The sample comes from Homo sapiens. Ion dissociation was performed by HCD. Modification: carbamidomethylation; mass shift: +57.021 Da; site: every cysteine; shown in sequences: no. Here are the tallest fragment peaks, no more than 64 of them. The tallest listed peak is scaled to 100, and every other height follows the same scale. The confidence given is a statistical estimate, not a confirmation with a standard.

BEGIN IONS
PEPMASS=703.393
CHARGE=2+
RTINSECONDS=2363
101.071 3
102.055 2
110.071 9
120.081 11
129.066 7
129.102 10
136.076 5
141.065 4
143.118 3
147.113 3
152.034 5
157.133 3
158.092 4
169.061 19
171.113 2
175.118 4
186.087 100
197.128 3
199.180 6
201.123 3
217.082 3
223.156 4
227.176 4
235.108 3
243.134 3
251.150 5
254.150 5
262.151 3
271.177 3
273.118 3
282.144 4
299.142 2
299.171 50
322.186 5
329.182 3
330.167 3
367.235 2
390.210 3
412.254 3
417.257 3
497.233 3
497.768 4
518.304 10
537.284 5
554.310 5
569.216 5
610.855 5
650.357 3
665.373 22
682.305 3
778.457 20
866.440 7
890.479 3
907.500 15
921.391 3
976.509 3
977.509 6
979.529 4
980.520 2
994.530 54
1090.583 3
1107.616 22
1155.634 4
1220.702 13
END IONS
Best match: GQLLSELFTNRK (confidence 70%); else GQLISELFTNRK (confidence 30%)
The sequence fits with Ile and with Leu.
Precursor neutral mass: 1404.771 Da
Annotation, assuming the first: Q immonium (101.07); E immonium (102.06); F immonium (120.08); y1-H2O (129.10); y1 (147.11); a2 (158.09); b2-NH3 (169.06); b2 (186.09); internal LL-CO (199.18); internal LS (201.12); internal SE (217.08); internal LL (227.18); internal EL (243.13); a3 (271.18); b3-NH3 (282.14); b3 (299.17); internal LSE (330.17); b4 (412.25); y3 (417.26); y8²⁺ (497.77); y4 (518.30); y9²⁺ (554.31); y10²⁺ (610.86); y5 (665.37); y6 (778.46); y7-NH3 (890.48); y7 (907.50); y8-NH3 (977.51); y8 (994.53); y9-NH3 (1090.58); y9 (1107.62); y10 (1220.70)